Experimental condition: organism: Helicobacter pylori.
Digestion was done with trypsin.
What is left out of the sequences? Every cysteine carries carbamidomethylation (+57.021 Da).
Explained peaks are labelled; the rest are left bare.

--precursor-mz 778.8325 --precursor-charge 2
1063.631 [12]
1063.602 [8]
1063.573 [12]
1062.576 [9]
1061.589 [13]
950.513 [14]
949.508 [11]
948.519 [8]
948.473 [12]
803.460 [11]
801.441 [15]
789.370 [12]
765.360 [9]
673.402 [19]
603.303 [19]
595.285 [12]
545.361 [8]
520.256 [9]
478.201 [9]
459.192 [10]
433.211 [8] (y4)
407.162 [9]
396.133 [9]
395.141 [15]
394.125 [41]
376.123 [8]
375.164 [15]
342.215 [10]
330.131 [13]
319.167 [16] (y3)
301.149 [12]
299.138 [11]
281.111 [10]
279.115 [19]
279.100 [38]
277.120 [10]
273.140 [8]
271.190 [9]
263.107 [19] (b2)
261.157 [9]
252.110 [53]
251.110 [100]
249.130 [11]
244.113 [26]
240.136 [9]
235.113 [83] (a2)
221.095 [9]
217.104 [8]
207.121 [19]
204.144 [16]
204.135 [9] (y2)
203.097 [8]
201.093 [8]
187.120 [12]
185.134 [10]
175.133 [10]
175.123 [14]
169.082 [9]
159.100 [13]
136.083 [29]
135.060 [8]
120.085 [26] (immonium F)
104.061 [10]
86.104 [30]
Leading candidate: DFMGWMWGLNDGK
ID confidence: fairly high
Monoisotopic mass: 1555.6588 Da
Matched intensity: 15%
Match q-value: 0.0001
Species: Helicobacter pylori